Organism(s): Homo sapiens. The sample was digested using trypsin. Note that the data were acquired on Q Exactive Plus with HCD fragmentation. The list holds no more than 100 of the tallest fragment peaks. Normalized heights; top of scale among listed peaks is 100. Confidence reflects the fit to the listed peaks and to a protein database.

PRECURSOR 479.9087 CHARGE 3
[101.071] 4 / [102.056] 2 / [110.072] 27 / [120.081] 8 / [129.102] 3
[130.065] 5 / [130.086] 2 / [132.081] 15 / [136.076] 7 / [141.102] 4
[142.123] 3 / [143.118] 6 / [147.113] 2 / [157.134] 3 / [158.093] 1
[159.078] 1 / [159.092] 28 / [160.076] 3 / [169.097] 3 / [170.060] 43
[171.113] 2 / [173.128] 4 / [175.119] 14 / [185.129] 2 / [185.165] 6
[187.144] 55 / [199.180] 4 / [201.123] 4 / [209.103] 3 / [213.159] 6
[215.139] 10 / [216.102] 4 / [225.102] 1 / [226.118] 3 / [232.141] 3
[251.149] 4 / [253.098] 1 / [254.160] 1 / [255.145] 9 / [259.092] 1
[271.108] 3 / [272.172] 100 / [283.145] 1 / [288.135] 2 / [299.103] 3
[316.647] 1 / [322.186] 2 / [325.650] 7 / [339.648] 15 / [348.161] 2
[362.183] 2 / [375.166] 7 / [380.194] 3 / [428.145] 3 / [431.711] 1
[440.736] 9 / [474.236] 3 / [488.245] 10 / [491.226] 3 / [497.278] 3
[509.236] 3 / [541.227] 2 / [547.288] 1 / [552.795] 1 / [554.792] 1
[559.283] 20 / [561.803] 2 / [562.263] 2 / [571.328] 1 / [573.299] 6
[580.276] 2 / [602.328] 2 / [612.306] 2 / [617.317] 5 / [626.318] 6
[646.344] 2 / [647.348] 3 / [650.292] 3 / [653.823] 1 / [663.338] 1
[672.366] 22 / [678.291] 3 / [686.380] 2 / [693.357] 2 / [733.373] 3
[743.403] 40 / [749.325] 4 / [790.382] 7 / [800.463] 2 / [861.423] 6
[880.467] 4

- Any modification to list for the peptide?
  No modification to report.

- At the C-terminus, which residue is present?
  That is arginine (R).

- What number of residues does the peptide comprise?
  The peptide has 12 residues.

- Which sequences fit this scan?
  WEELHALASEPR (99%)

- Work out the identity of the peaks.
  175.119 = y1 +R, 272.172 = y2 +P, 488.245 = y4 +SE, 559.283 = y5 +A, 672.366 = y6 +L, 743.403 = y7 +A, 880.467 = y8 +H, 440.736 = y8++, 497.278 = y9++ +L, 561.803 = y10++ +E, 626.318 = y11++ +E, 348.161 = b5++, 158.093 = y1-NH3, 254.160 = y2-H2O, 255.145 = y2-NH3, 552.795 = y10-H2O++, 617.317 = y11-H2O++, 861.423 = b7-H2O, 288.135 = a2, 474.236 = parent-NH3+++, 157.134 = internal-AL-CO, 159.078 = internal-AS, 185.129 = internal-AL, 209.103 = internal-HA, 251.149 = internal-LH, 259.092 = internal-EE, 322.186 = internal-LHA, 362.183 = internal-ELH-H2O, 380.194 = internal-ELH, 509.236 = internal-EELH, 102.056 = E immonium, 110.072 = H immonium, 159.092 = W immonium

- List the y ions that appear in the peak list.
  y1, y2, y4, y5, y6, y7, y8, y9, y10 and y11.

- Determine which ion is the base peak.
  The ion observed at m/z 272.172 is y2. It represents the last 2 residues (PR), charge 1+.

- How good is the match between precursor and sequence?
  The deviation from the calculated m/z of 479.9089 is -0.4 ppm.

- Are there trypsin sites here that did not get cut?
  No, none.